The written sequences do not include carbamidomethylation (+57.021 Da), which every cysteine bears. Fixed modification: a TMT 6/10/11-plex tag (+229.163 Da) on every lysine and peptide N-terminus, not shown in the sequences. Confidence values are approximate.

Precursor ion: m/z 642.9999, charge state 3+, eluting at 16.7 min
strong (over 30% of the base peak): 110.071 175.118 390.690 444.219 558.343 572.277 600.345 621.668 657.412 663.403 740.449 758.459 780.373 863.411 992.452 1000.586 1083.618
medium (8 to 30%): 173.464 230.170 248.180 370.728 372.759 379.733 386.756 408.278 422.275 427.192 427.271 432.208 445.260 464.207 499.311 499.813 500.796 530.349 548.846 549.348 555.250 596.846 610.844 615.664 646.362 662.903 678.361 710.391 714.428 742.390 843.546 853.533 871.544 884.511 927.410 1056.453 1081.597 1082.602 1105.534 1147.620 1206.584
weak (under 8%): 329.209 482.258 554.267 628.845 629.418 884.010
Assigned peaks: y1 +R at 175.12, y4 +PGD at 444.22, y5 +Q at 572.28, y7 +HA at 780.37, y7++ at 390.69, y8 +M(ox) at 927.41, y8++ at 464.21, y9 +E at 1056.45, b3 +AGS at 445.26, b4 +I at 558.34, b5 +V at 657.41, b6 +T at 758.46, b7 +I at 871.54, b8 +E at 1000.59, b9 +M(ox) at 1147.62, b11++ +HA at 678.36, b12++ +Q at 742.39, y4-NH3 at 427.19, y5-H2O at 554.27, y5-NH3 at 555.25, y8-CH4SO at 863.41, y8-CH4SO++ at 432.21, y9-CH4SO at 992.45, y10-CH4SO at 1105.53, y11-CH4SO at 1206.58, b6-H2O at 740.45, b7-H2O at 853.53, b9-CH4SO at 1083.62, a4 at 530.35, a5 at 629.42, a7 at 843.55, prec-CH4SO+++ at 621.67, H immonium at 110.07, intact tag at 230.17
ID: AGSIVTIEM(ox)HAQPGDR [0.99]
Chemical formula: C78[13C]4H136N23[15N]O27S
Precursor error: -2.8 ppm
Intensity explained: 70%
Residues whose order the peaks leave open: A1-S3, H10-A11, P13-D15

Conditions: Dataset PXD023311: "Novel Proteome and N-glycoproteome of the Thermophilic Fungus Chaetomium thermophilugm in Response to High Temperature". The sample was taken from Thermochaetoides thermophila. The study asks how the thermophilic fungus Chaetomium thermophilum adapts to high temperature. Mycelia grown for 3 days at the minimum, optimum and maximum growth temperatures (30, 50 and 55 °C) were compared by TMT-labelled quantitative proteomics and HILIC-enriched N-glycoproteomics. Sample conditions: strain: CGMCC 3.17990; material: mycelium; medium: CCM medium; time: 3 days growth; temperature: 30, 50 and 55 °C mixed in one TMT set; fraction: 18. Digestion of the proteins employed trypsin. Spectra from Q Exactive Plus, fragmentation method HCD.